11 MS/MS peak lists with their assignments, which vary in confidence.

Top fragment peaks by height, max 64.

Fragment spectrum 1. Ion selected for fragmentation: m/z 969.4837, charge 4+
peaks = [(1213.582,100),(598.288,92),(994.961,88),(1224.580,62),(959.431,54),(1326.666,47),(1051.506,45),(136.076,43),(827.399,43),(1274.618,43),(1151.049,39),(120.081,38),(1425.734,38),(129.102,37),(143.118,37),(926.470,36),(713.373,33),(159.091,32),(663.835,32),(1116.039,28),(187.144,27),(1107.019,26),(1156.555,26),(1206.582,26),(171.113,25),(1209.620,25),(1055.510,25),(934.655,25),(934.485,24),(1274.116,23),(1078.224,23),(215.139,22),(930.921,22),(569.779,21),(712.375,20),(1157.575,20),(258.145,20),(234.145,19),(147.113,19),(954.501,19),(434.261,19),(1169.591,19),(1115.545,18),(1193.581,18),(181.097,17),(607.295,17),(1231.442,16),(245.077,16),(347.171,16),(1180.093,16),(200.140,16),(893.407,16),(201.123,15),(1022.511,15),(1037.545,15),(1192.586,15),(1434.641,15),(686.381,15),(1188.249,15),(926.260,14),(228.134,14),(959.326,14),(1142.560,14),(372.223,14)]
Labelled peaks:
imm(F) 120.08
y1-H2O 129.10
GI-CO internal 143.12
y1 147.11
GI internal 171.11
LS internal 201.12
y2 234.15
FAQ internal 347.17
y4 434.26
b10-H2O(2+) 569.78
b11-H2O(2+) 598.29
b11(2+) 607.30
b12(2+) 663.84
b6 712.38
b13(2+) 713.37
b7 827.40
b8 926.47
y17(2+) 930.92
b17-NH3(2+) 934.49
y8 954.50
y19(2+) 994.96
y20(2+) 1051.51
b9 1055.51
y21-NH3(2+) 1107.02
y21(2+) 1115.55
y21(2+) iso1 1116.04
y22(2+) 1151.05
b10 1156.56
y10 1206.58
b11 1213.58
y23(2+) 1224.58
y24(2+) 1274.12
y24(2+) iso1 1274.62
b12 1326.67
b13 1425.73
Candidate: RQDNVVDVETGIVFAQLAGNSGASTHHDMFELSLSK with an M+2 precursor [0.99]

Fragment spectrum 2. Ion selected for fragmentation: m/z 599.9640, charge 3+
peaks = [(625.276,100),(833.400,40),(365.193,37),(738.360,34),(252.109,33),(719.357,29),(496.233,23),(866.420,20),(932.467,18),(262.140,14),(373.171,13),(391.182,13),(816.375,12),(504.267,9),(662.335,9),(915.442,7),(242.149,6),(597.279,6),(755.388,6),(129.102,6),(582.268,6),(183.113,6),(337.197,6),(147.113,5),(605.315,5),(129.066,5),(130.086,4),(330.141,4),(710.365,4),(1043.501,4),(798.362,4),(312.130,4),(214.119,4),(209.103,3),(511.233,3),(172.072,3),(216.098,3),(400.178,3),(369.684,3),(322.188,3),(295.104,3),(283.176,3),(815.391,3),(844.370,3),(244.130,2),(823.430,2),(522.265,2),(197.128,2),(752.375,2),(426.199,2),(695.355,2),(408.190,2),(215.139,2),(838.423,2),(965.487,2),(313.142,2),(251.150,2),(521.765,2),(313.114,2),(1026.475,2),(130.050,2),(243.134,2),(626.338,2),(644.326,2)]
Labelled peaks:
y1-H2O 129.10
y1-NH3 130.09
y1 147.11
NG internal 172.07
TI-H2O internal 197.13
VN internal 214.12
TI internal 215.14
GGT internal 216.10
IQ internal 242.15
EI internal 243.13
y2-H2O 244.13
HI internal 251.15
b2 252.11
y2 262.14
b5(2+) 313.14
NGGT internal 330.14
a3 337.20
b3 365.19
b6(2+) 369.68
y3-H2O 373.17
y3 391.18
b4 496.23
y4 504.27
HIME internal 511.23
y10-H2O(2+) 521.77
y10-H2O(2+) iso1 522.27
a5 597.28
y5 605.32
b5 625.28
y6-H2O 644.33
y6 662.34
b13-H2O(2+) 695.36
a6 710.37
y7 719.36
b6 738.36
y8-H2O 815.39
y8-NH3 816.38
y8 833.40
a7 838.42
b7 866.42
y9-NH3 915.44
y9 932.47
b8 965.49
y10-NH3 1043.50
Candidate: [+43.0058]-AHIMEIQVNGGTIEDK [0.90]

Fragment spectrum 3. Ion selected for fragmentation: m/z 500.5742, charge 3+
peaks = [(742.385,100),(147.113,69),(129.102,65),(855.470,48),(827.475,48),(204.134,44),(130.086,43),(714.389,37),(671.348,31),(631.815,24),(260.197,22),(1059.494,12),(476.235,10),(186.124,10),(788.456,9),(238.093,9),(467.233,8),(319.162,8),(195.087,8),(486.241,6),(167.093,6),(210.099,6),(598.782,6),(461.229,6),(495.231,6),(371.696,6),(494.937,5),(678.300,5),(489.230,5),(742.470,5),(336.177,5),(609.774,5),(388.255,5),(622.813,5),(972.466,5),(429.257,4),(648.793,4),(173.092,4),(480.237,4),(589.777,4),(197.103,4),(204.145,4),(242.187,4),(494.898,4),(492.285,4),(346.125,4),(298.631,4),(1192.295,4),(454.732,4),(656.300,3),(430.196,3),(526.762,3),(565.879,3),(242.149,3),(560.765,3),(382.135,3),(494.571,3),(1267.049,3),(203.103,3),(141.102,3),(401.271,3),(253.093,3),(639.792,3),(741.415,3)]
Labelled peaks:
y1-H2O 129.10
y1-NH3 130.09
y1 147.11
y2-H2O 186.12
y2 204.13
a2 210.10
b2 238.09
b5(2+) 298.63
y3 319.16
TED internal 346.13
y4-H2O 430.20
b8-H2O(2+) 467.23
b8(2+) 476.24
prec-H2O(3+) 494.57
prec-NH3(3+) 494.90
prec-NH3(3+) iso1 495.23
b9(2+) 526.76
y11-H2O(2+) 622.81
y11(2+) 631.82
b11-H2O(2+) 639.79
b11(2+) 648.79
y6 678.30
Candidate: [+43.0058]-GHSDRLLETEDGK [0.70] or none of these [0.30]

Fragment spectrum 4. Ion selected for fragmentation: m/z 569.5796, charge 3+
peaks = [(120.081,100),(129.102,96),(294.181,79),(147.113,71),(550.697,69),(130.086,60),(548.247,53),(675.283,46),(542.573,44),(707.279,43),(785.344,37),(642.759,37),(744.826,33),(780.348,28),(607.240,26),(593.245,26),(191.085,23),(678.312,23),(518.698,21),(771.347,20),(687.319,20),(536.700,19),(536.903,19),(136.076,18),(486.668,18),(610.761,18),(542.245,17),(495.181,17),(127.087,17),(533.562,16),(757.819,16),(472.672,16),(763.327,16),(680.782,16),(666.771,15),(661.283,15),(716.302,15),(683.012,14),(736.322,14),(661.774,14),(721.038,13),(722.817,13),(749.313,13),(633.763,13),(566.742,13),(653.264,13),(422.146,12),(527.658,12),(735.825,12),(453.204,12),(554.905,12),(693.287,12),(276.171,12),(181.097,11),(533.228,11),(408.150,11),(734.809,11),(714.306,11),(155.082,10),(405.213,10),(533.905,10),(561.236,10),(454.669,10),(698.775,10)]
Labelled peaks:
imm(F) 120.08
y1-H2O 129.10
y1-NH3 130.09
y1 147.11
b2-CH4SO 155.08
a2 191.09
y2-H2O 276.17
y2 294.18
y3-H2O 405.21
prec-CH4SO(3+) 548.25
y9(2+) 566.74
y11-H2O(2+) 678.31
y11(2+) 687.32
y12-H2O(2+) 735.83
y12-NH3(2+) 736.32
y12(2+) 744.83
y13-H2O(2+) 771.35
y13(2+) 780.35
Candidate: M[+15.9949]ADQLTEEQIAEFK, carrying a calcium ion in place of two protons (+37.947 Da) at an undetermined site [0.40] or none of these [0.60]

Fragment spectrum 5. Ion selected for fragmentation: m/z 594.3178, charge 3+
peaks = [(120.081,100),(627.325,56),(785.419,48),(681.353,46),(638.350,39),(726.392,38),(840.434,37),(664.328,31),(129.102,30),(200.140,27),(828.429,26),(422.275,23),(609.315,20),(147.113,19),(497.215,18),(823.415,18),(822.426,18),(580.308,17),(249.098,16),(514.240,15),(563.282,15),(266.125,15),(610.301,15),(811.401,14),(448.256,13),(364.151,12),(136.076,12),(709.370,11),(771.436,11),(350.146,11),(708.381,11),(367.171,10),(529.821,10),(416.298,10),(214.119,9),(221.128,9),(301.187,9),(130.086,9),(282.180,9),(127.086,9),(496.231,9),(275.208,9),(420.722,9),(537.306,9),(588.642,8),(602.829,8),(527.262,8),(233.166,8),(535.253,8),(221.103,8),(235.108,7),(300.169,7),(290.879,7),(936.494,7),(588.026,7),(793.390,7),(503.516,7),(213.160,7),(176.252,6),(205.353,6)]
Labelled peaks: no assignments
Candidate: none found

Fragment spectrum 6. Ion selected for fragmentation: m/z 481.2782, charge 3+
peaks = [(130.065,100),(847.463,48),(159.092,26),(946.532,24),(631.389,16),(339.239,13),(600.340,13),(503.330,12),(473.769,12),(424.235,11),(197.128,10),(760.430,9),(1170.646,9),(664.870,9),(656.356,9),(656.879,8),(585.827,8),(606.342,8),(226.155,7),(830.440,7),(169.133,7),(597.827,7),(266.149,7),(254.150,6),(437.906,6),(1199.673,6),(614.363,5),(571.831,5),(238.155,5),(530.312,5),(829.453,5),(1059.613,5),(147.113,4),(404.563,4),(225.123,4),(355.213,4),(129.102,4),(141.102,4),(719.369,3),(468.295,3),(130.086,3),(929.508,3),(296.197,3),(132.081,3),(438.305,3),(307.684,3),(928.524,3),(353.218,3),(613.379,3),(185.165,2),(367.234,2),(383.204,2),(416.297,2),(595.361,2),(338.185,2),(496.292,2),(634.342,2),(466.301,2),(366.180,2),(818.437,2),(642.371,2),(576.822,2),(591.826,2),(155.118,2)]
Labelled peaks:
y1-H2O 129.10
y1-NH3 130.09
y1 147.11
imm(W) 159.09
T[-18.0106]L-CO internal 169.13
T[-18.0106]L internal 197.13
T[-18.0106]LV internal 296.20
y5-NH3(2+) 307.68
a3 355.21
b3 383.20
y3 416.30
y7(2+) 424.24
a4 468.30
y8(2+) 473.77
b4 496.29
y4 503.33
y9(2+) 530.31
y10(2+) 571.83
b5 595.36
y5-H2O 613.38
y5-NH3 614.36
y5 631.39
y11-NH3(2+) 656.36
y11(2+) 664.87
y6 760.43
y7-H2O 829.45
y7-NH3 830.44
y7 847.46
y8-H2O 928.52
y8-NH3 929.51
y8 946.53
y9 1059.61
Candidate: LWT[-18.0106]LVSEQSRLK [0.90]

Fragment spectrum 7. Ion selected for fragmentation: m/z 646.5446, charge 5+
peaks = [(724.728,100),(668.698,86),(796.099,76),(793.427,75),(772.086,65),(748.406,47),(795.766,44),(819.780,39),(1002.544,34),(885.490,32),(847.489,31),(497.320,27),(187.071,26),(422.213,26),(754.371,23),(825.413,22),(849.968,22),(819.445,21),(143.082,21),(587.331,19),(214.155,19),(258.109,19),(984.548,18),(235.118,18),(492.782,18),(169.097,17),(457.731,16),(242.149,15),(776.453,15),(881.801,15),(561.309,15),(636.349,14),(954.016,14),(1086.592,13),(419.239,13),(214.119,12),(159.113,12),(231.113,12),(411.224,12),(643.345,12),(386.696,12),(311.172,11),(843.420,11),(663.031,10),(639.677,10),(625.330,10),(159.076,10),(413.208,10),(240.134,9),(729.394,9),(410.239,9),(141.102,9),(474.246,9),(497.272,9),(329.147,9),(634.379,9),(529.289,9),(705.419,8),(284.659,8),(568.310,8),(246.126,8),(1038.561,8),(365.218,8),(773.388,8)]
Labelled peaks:
AP-CO internal 141.10
AA internal 143.08
SA internal 159.08
AP internal 169.10
GE internal 187.07
AAA internal 214.12
a2 214.16
PH internal 235.12
AAP internal 240.13
b2 242.15
AGE internal 258.11
b3-H2O 311.17
AGEA internal 329.15
b4-H2O 410.24
b4-NH3 411.22
PHAL internal 419.24
PAPHA internal 474.25
y9(2+) 492.78
b5-H2O 497.27
y4 497.32
y15(3+) 529.29
y10(2+) 561.31
b6-H2O 568.31
PAPHAL internal 587.33
b7-H2O 625.33
y5 634.38
y18(3+) 636.35
b7 643.35
y19(3+) 668.70
y6 705.42
y21(3+) 724.73
y22(3+) 748.41
b8-H2O 754.37
y23(3+) 772.09
y7 776.45
y15(2+) 793.43
y24(3+) 795.77
y24(3+) iso1 796.10
y25(3+) 819.45
y25(3+) iso1 819.78
b9-H2O 825.41
b9 843.42
y8 847.49
y16(2+) 849.97
y17(2+) 885.49
y18(2+) 954.02
y9 984.55
y19(2+) 1002.54
y21(2+) 1086.59
Candidate: QLSVSAGEAAAAPAPHALPAQPAHHAAAHPRPK with an M+1 precursor [0.99]

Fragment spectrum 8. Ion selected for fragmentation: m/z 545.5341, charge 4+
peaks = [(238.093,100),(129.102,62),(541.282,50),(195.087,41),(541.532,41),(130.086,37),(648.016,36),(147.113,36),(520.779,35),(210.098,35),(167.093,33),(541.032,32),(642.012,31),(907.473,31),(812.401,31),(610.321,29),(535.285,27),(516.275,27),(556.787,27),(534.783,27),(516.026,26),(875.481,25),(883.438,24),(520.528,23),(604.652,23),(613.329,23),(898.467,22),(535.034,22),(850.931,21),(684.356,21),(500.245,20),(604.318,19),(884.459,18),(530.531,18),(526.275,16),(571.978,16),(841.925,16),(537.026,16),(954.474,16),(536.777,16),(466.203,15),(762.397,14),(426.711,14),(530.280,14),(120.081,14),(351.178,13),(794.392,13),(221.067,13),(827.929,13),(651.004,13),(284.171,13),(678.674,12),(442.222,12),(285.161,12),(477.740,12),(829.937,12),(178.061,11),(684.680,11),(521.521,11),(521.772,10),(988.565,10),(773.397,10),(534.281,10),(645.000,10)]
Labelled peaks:
imm(F) 120.08
y1-H2O 129.10
y1-NH3 130.09
y1 147.11
a2 210.10
b2 238.09
y2 284.17
y4(2+) 285.16
b3 351.18
b7(2+) 426.71
y8(2+) 442.22
b4 466.20
y9(2+) 477.74
b8(2+) 500.25
y18(4+) 520.53
y18(4+) iso1 520.78
y10(2+) 534.28
prec-H2O(4+) 541.03
prec-NH3(4+) 541.28
prec-NH3(4+) iso1 541.53
b9(2+) 556.79
y15(3+) 571.98
b10-H2O(2+) 604.32
y16(3+) 610.32
b10(2+) 613.33
y17(3+) 648.02
y7-H2O 794.39
y7 812.40
y8 883.44
y9 954.47
Candidate: [+43.0058]-GHLDMVRFLLAAGADREHK [0.75] or none of these [0.25]

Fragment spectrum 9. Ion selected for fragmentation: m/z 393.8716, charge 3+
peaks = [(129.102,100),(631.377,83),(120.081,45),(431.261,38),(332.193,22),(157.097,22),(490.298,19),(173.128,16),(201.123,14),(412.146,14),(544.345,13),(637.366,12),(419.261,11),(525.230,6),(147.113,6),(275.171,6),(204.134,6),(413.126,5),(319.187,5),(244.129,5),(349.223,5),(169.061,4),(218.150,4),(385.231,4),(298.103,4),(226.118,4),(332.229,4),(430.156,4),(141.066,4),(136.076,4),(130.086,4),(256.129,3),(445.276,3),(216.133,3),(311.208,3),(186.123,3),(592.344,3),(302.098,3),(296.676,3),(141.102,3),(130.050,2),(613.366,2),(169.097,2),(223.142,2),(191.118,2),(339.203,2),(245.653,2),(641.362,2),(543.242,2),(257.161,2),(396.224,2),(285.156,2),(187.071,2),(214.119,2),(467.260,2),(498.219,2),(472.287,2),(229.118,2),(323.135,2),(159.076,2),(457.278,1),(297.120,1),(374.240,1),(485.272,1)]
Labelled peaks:
imm(F) 120.08
y1-H2O 129.10
y1-NH3 130.09
y1 147.11
b2-NH3 169.06
y4(2+) 245.65
b3-H2O 297.12
b3-NH3 298.10
GED internal 302.10
y5(2+) 319.19
y2 332.23
b4-H2O 412.15
b4-NH3 413.13
y3 419.26
b4 430.16
y4-H2O 472.29
y4 490.30
b5-H2O 525.23
b5 543.24
y5 637.37
Candidate: QGEDIFASK[+57.0215]K [0.75] or none of these [0.25]

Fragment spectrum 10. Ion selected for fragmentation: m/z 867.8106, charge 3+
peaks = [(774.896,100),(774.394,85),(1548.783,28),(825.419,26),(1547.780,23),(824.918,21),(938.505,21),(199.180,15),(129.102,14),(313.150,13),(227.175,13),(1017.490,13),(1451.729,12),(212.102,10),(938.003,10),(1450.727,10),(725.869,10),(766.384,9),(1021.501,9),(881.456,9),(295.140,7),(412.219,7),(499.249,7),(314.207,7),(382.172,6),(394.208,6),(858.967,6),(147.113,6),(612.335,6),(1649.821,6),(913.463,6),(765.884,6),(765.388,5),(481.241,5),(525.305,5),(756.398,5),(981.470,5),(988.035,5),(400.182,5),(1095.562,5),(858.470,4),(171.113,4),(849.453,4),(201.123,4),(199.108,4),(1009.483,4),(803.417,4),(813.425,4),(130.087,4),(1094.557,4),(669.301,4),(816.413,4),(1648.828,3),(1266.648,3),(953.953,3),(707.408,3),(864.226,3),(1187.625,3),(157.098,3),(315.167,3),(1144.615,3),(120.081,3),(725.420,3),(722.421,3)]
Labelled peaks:
y1-H2O 129.10
y1-NH3 130.09
y1 147.11
TP-CO internal 171.11
TP internal 199.11
a2 199.18
y2-NH3 201.12
PN internal 212.10
b2 227.18
PNT-H2O internal 295.14
PNT internal 313.15
b3 314.21
y3-NH3 315.17
SPNT internal 400.18
ISPN internal 412.22
b5 525.31
b7-H2O 707.41
b7 725.42
y13(2+) 725.87
y14-H2O(2+) 765.39
y14-NH3(2+) 765.88
y14-NH3(2+) iso1 766.38
y14(2+) 774.39
y14(2+) iso1 774.90
y15(2+) 824.92
y15(2+) iso1 825.42
y16(2+) 881.46
y17(2+) 938.00
y17(2+) iso1 938.51
y8 981.47
y9 1094.56
y9 iso1 1095.56
y11 1266.65
y13 1450.73
y13 iso1 1451.73
y14 1547.78
y14 iso1 1548.78
y15 1648.83
y15 iso1 1649.82
Candidate: IISPNTVLLTPPSTAISYRNENAK with an M+2 precursor [0.99]

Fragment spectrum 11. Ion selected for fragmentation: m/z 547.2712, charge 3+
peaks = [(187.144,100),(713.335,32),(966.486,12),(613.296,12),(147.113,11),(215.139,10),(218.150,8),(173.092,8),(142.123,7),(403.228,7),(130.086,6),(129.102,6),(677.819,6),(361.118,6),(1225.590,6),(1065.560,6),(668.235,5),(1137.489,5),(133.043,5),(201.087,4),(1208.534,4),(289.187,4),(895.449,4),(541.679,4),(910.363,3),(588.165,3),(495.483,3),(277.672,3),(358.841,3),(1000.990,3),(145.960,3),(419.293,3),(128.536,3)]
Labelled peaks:
y1-H2O 129.10
y1-NH3 130.09
imm(C(cam)) 133.04
y1 147.11
AE-CO internal 173.09
a2 187.14
AE internal 201.09
b2 215.14
y2 218.15
y3 289.19
AEC[+57.0215] internal 361.12
y4 403.23
y11(2+) 613.30
y12(2+) 677.82
y13(2+) 713.34
y8 895.45
y9 966.49
y10 1065.56
y11 1225.59
Candidate: TIAEC[+57.0215]VADELINAAK and a sodium ion in place of a proton (+21.982 Da), position not fixed by the fragments [0.90]

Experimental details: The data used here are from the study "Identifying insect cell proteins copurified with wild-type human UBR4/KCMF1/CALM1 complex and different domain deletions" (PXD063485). The sample comes from Trichoplusia ni. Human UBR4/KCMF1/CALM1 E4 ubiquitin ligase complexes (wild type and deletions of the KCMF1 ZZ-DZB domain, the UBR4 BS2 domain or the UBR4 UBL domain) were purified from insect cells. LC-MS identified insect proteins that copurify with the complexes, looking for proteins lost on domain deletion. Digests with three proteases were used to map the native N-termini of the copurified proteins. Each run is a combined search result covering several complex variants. Conditions of this sample: strain: High Five cells; material: purified recombinant human UBR4/KCMF1/CALM1 complex with copurified insect proteins; extract: HisTrap affinity and size-exclusion purification. Proteins were digested with trypsin. Measured on Orbitrap Exploris 480 (HCD).